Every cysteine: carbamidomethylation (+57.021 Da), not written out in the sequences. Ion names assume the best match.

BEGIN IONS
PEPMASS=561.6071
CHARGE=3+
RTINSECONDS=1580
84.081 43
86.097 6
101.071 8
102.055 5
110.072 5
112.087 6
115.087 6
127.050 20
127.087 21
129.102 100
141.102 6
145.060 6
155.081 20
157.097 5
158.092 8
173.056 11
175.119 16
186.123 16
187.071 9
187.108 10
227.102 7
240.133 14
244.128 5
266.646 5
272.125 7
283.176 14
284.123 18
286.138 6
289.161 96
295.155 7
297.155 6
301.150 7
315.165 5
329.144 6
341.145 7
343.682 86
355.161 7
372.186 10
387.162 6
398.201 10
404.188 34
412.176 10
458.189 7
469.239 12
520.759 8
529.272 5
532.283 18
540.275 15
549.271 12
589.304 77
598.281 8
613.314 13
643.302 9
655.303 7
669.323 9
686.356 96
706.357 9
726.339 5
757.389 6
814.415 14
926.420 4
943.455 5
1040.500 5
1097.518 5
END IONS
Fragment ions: {"internal-VG-CO": 129.10, "y7+": 686.36, "y3+": 289.16, "y7++": 343.68, "y6+": 589.30, "imm(K-NH3)": 84.08, "y4+": 404.19, "internal-GP-CO": 127.09, "internal-GP": 155.08, "internal-GPE": 284.12, "y5+": 532.28, "internal-KG": 186.12, "y1+": 175.12, "y9+": 814.42, "internal-KGP": 283.18, "y13++": 613.31, "y12++": 549.27, "b2+": 173.06, "internal-GEKG": 372.19, "internal-PGKD": 398.20, "internal-GE": 187.07, "y15++": 706.36, "b7+": 643.30, "y7-NH3+": 669.32, "y11++": 520.76, "y1-NH3+": 158.09, "a4+": 301.15, "y6++": 295.16, "internal-PE": 227.10, "b3+": 272.13, "internal-PEGA": 355.16, "b5+": 458.19, "internal-GPEG": 341.15, "b4+": 329.14, "imm(R-NH3)": 112.09, "a2+": 145.06, "internal-GEK-H2O": 297.16, "y4-NH3+": 387.16, "internal-VGE": 286.14, "y8+": 757.39, "internal-GEK": 315.17, "y11+": 1040.50, "a3+": 244.13, "imm(E)": 102.06, "b16++": 726.34, "y5++": 266.65, "internal-VG": 157.10, "y12+": 1097.52, "y10+": 943.46, "b10+": 926.42}
Likeliest peptide: GDVGEKGPEGAPGKDGGR (confidence 99%)
Modified residues: none | Formula: C68H111N23O27 | Mass error: -1.5 ppm | From protein: Collagen alpha-1(II) chain (COL2A1, P02458) | Protein positions: 768-785

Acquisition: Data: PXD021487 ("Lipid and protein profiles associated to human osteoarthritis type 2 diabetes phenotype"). Organism: Homo sapiens. enzyme=trypsin. Fragmentation: HCD; instrument: Q Exactive.